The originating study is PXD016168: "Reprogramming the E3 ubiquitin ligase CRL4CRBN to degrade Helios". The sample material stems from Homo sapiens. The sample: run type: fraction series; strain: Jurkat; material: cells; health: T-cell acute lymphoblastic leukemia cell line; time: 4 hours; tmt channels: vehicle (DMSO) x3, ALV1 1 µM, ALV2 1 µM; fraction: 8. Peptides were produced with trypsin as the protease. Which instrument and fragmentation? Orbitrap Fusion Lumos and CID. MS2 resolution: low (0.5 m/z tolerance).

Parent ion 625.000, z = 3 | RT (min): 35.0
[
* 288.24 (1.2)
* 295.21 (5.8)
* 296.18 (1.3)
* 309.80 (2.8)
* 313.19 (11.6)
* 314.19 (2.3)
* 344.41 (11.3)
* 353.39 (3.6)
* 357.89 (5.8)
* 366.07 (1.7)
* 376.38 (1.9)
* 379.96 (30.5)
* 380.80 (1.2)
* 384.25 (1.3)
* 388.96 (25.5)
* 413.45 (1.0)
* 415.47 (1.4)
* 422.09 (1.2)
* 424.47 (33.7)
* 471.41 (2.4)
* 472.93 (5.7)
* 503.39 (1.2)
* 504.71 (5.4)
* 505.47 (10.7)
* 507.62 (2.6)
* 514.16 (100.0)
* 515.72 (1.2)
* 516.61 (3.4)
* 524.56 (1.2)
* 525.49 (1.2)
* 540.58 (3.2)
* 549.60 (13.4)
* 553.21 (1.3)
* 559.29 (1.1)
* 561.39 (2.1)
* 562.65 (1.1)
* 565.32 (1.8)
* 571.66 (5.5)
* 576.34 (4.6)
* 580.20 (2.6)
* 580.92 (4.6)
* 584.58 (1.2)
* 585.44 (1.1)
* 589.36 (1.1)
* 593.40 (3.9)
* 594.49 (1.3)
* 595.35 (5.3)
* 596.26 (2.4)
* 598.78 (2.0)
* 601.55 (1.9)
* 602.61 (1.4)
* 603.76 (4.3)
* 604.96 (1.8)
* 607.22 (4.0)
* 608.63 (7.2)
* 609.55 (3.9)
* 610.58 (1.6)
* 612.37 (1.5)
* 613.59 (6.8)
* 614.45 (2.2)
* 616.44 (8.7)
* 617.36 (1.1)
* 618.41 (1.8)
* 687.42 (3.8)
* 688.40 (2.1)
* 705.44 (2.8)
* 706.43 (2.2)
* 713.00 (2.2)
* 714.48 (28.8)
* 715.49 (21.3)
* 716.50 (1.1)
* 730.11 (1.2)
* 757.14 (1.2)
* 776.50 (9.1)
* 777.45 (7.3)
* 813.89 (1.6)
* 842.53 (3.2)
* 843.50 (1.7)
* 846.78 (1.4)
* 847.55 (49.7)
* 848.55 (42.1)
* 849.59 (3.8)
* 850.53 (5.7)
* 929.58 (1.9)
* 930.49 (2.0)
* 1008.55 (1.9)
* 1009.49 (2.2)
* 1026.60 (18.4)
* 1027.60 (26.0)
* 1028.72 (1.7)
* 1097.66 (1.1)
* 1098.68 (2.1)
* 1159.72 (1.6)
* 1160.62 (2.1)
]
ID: (tmt)-LGAM(ox)SAAPSQPNSQIR (99%)
Modifications: a TMT 6/10/11-plex tag on the N-terminus and oxidation on M4
Elemental formula: C75[13C]4H134N23[15N]O26S
Calculated monoisotopic mass: 1871.9726 Da
Explained intensity: 47%
Bond coverage: 7 of 15
Taxon: Homo sapiens
Residues whose order the peaks leave open: L1-A3, M4-S5, P11-R16
Annotation: y6+ (714.48), y7+ (842.53), y9+ (1026.60), y9++ (514.16), y10++ (549.60), b3+ (471.41), b5+ (705.44), b6+ (776.50), b6++ (388.96), b7+ (847.55), b7++ (424.47), b8++ (472.93), b5-H2O+ (687.42), b5-H2O+ M+1 (688.40), y7+ M+1 (843.50)